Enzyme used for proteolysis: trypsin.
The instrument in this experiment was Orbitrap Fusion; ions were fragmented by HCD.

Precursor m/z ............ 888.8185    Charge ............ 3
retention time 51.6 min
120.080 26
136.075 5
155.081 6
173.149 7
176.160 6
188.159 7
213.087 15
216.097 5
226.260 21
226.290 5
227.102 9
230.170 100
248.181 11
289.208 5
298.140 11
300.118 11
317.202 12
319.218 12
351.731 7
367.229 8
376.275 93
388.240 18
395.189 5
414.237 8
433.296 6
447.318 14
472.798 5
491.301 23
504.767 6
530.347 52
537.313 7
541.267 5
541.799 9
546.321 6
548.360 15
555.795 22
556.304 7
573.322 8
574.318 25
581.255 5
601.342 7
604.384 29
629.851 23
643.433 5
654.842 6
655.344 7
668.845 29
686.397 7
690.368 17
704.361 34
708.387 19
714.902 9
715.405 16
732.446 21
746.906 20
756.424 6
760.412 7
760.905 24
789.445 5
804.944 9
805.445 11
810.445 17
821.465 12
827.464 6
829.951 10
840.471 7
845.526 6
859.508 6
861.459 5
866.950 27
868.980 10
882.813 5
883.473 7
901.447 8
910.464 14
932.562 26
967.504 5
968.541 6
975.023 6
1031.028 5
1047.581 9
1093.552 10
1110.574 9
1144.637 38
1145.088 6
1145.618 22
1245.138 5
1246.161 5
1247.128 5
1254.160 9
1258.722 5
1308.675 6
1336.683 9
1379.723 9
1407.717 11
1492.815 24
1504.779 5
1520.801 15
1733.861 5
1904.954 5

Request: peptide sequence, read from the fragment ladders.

The precursor appears at m/z 888.8185 with charge 3+; its neutral mass is 2663.434 Da.

Series: y; read from: C-terminus; start: water plus a proton (19.018):
y1 376.275: +357.257 = K(+229.16)
y2 491.301: +115.026 = D
y3 604.384: +113.083 = L/I
y4 732.446: +128.062 = Q
y5 845.526: +113.080 = L/I
y6 932.562: +87.036 = S
y7 1047.581: +115.019 = D
y8 1144.637: +97.056 = P
MH+ exceeds the last y ion by 1519.80, corresponding to a gap, not read here

Reading the b ions from the N-terminus, with a proton (1.007) as the start:
b1 317.202: +316.195 = S with the terminal +229.16
b2 388.240: +71.038 = A
b3 574.318: +186.078 = W
b5 827.464: +253.146 = a gap that fits P + R (order open)
b ion 1110.574: +283.110 = a gap, not read here
b ion 1336.683: +226.109 = a gap that fits E + P (order open)
b ion 1407.717: +71.034 = A
b ion 1520.801: +113.084 = L/I

Together the steps give [+229.1629]-SAW[253.146][283.110][226.109]ALPDSLQLDK[+229.1629], with each open stretch written as its mass. I and L are not distinguished.

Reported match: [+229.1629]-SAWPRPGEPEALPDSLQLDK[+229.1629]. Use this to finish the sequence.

253.146: PR, 253.154 by calculation
283.110: PGE, 283.117 by calculation
226.109: PE, 226.095 by calculation
Calculated mass 2663.432 Da; observed 2663.434 Da.

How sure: 99%
Ions assigned: int PG 155.081; int PD 213.087; int EP 227.102; cleaved tag 230.170; a1 289.208; int PEA 298.140; int PDS 300.118; b1 317.202; y1 376.275; b2 388.240; b5²⁺ 414.237; y2 491.301; a3 546.321; b8²⁺ 555.795; b3-H2O 556.304; b3 574.318; int PGEPEA 581.255; y3 604.384; b10²⁺ 668.845; b11²⁺ 704.361; y4 732.446; b12²⁺ 760.905; b5-NH3 810.445; b5 827.464; y5 845.526; b14²⁺ 866.950; precursor-H2O³⁺ 882.813; b15-H2O²⁺ 901.447; b15²⁺ 910.464; y6 932.562; b17²⁺ 1031.028; y7 1047.581; b8-NH3 1093.552; b8 1110.574; y8 1144.637; b19²⁺ 1145.088; b10 1336.683; a11 1379.723; b11 1407.717; a12 1492.815; b12 1520.801